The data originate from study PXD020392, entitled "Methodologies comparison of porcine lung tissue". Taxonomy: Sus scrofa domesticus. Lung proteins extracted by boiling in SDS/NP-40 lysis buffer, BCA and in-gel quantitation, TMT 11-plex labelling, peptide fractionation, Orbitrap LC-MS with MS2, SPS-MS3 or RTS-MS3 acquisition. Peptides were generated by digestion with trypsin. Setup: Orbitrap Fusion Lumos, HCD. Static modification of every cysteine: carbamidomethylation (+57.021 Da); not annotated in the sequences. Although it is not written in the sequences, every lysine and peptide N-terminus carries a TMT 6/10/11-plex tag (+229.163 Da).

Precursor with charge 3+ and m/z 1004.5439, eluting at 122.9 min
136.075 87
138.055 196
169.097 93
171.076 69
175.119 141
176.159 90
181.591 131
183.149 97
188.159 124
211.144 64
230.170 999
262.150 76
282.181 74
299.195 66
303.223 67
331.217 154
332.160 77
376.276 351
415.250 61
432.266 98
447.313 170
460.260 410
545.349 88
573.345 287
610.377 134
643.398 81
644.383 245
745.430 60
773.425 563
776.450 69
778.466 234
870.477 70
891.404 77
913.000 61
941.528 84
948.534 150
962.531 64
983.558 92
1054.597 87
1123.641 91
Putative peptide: TELAEPIAVRPTSETVM(+15.99)YPAYAK
Conf.: almost certain
Modifications: oxidation on M17 | Elemental formula: C130[13C]8H221N29[15N]2O41S | Explained intensity: 79% | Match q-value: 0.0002 | Precursor neutral mass: 3010.610 Da
Labelled peaks:
136.075 87 Imm-Y
138.055 196 unknown
169.097 93 int. PA
171.076 69 unknown
175.119 141 unknown
176.159 90 unknown
181.591 131 unknown
183.149 97 int. PI-CO
188.159 124 unknown
211.144 64 int. PI
230.170 999 tag ion
262.150 76 unknown
282.181 74 int. PIA
299.195 66 unknown
303.223 67 a1
331.217 154 b1
332.160 77 int. YPA
376.276 351 y1
415.250 61 unknown
432.266 98 a2
447.313 170 y2
460.260 410 b2
545.349 88 a3
573.345 287 b3
610.377 134 y3
643.398 81 unknown
644.383 245 b4
745.430 60 b12-H2O(2+)
773.425 563 b5
776.450 69 unknown
778.466 234 y5
870.477 70 b6
891.404 77 unknown
913.000 61 b15(2+)
941.528 84 y6
948.534 150 unknown
962.531 64 b16(2+)
983.558 92 b7
1054.597 87 b8
1123.641 91 y8-CH4SO